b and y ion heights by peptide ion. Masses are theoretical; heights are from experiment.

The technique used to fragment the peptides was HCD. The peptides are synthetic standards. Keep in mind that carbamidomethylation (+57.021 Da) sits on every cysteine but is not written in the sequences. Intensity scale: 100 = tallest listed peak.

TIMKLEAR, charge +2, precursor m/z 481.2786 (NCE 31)
175.12(6)[y1] 215.14(34)[b2] 246.16(21)[y2] 308.69(7)[y5 2+] 346.18(2)[b3] 374.21(30)[y6 2+] 375.20(9)[y3] 430.75(11)[y7 2+]
488.28(39)[y4] 587.36(2)[b5] 616.38(37)[y5] 716.40(6)[b6] 747.42(100)[y6] 860.50(1)[y7]

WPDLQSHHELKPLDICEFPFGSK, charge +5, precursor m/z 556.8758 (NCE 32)
147.11(7)[y1] 234.14(7)[y2] 268.15(40)[y5 2+] 284.14(2)[b2] 291.17(29)[y3] 341.68(2)[y6 2+] 399.17(1)[b3] 438.23(32)[y4]
535.29(100)[y5] 550.96(1)[y14 3+] 565.75(2)[b9 2+] 566.29(6)[b14 3+] 603.98(10)[b15 3+] 622.30(2)[b10 2+] 657.32(6)[b16 3+] 682.36(7)[y6]
686.34(2)[b11 2+] 700.34(3)[b17 3+] 791.41(2)[b13 2+] 811.40(4)[y7] 825.93(1)[y14 2+] 848.93(4)[b14 2+] 864.40(2)[b7] 905.47(3)[b15 2+]
985.48(3)[b16 2+] 1050.00(2)[b17 2+] 1243.59(2)[b10]

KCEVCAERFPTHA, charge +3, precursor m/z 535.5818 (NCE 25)
227.11(17)[y2] 289.13(4)[b2] 364.70(3)[y6 2+] 425.21(4)[y4] 517.23(6)[b8 2+] 544.75(5)[y9 2+] 572.28(3)[y5] 590.77(4)[b9 2+]
594.28(10)[y10 2+] 639.29(3)[b10 2+] 658.81(25)[y11 2+] 677.27(2)[b5] 689.82(65)[b11 2+] 738.82(100)[y12 2+] 857.43(1)[y7] 877.35(2)[b7]
1088.49(2)[y9]

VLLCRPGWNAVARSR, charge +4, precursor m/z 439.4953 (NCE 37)
175.12(15)[y1] 213.16(12)[b2] 245.15(2)[y4 2+] 262.15(7)[y2] 294.68(3)[y5 2+] 330.20(5)[y6 2+] 371.87(2)[y10 3+] 387.22(5)[y7 2+]
423.90(4)[y11 3+] 477.25(27)[y12 3+] 480.26(3)[y8 2+] 489.29(9)[y4] 508.77(9)[y9 2+] 514.94(100)[y13 3+] 548.79(12)[b9 2+] 552.64(50)[y14 3+]
557.30(64)[y10 2+] 584.31(4)[b10 2+] 588.36(5)[y5] 642.38(8)[b5] 659.39(4)[y6] 715.37(5)[y12 2+] 771.91(3)[y13 2+] 773.44(3)[y7]
1096.57(4)[b9]

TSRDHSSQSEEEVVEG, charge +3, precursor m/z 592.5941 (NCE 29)
205.08(6)[y2] 304.15(3)[y3] 493.72(2)[b9 2+] 558.24(9)[b10 2+] 597.27(2)[b5] 622.76(21)[b11 2+] 684.31(2)[b6] 687.28(100)[b12 2+]
736.82(38)[b13 2+] 771.34(2)[b7] 786.35(7)[b14 2+] 899.40(3)[b8] 986.43(1)[b9] 1373.56(3)[b12]

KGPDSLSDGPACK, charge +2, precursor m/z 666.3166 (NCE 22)
147.11(8)[y1] 186.12(5)[b2] 307.14(16)[y2] 398.20(30)[b4] 475.23(4)[y4] 513.25(3)[b11 2+] 532.25(100)[y5] 573.76(16)[y11 2+]
593.26(4)[b12 2+] 598.32(7)[b6] 602.27(33)[y12 2+] 647.28(4)[y6] 685.35(3)[b7] 734.31(9)[y7] 800.38(94)[b8] 847.40(5)[y8]
857.40(5)[b9] 934.43(26)[y9] 1025.49(14)[b11] 1185.52(8)[b12] 1203.53(30)[y12]

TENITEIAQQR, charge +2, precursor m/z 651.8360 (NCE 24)
175.12(4)[y1] 231.10(25)[b2] 303.18(7)[y2] 345.14(33)[b3] 431.24(18)[y3] 458.22(23)[b4] 502.27(29)[y4] 536.79(7)[y9 2+]
559.27(6)[b5] 615.36(24)[y5] 688.31(8)[b6] 744.40(30)[y6] 801.40(7)[b7] 845.45(100)[y7] 872.44(3)[b8] 958.53(14)[y8]
1072.57(34)[y9]

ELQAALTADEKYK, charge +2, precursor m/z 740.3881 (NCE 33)
147.11(13)[y1] 243.13(16)[b2] 310.18(23)[y2] 371.19(39)[b3] 427.72(3)[y7 2+] 438.27(23)[y3] 442.23(22)[b4] 484.26(4)[y8 2+]
513.27(21)[b5] 519.78(3)[y9 2+] 555.30(4)[y10 2+] 567.31(33)[y4] 619.32(9)[y11 2+] 626.35(6)[b6] 675.87(5)[y12 2+] 682.34(21)[y5]
753.38(47)[y6] 854.43(100)[y7] 967.51(91)[y8] 1038.55(88)[y9] 1109.58(93)[y10] 1237.64(20)[y11] 1333.66(2)[b12]